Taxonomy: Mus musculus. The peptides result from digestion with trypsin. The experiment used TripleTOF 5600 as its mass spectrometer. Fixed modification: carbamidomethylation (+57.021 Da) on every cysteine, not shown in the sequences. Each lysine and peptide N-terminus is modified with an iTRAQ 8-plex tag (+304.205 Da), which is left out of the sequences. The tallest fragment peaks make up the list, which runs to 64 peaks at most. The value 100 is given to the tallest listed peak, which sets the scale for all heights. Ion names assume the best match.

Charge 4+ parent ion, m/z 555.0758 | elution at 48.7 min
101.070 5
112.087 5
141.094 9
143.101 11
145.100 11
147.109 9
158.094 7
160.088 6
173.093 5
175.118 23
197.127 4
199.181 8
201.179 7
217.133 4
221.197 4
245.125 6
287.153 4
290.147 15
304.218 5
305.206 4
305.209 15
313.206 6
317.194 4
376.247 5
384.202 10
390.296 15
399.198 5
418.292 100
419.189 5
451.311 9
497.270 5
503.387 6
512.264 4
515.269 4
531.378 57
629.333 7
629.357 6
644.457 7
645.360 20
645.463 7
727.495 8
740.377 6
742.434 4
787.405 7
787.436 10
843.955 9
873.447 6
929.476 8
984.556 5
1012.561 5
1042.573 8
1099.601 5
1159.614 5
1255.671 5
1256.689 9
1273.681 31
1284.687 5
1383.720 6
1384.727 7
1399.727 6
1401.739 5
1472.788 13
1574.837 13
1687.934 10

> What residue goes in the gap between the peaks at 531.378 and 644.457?
For a gap of 113.079, the match is leucine or isoleucine (L/I), with residue mass 113.084.

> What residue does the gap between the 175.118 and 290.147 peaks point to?
Here the gap is 115.029, a match for aspartate (D) with its residue mass of 115.027.

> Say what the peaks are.
175.118 y1 +R
290.147 y2 +D
419.189 y3 +E
645.360 y5 +LL
873.447 y7 +LD
1273.681 y10 +PFR
1401.739 y11 +Q
1472.788 y12 +A
787.405 y13++ +T
843.955 y14++ +L
418.292 b1 +I
531.378 b2 +I
644.457 b3 +L
158.094 y1-NH3
1012.561 y8-NH3
1159.614 y9-NH3
1255.671 y10-H2O
1383.720 y11-H2O
1384.727 y11-NH3
727.495 b4-H2O
390.296 a1
503.387 a2
217.133 internal-PF-CO
245.125 internal-PF
629.333 internal-PFRLD
101.070 immonium Q
112.087 immonium R-NH3
305.209 cleaved tag

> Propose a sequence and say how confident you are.
#1 IILTAQPFRLDLLEDR	99%

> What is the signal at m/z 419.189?
m/z 419.189 represents y3, namely the last 3 residues (EDR), charge 1+.

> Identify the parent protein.
Neutral alpha-glucosidase AB (Ganab, Q8BHN3), residues 149 to 164.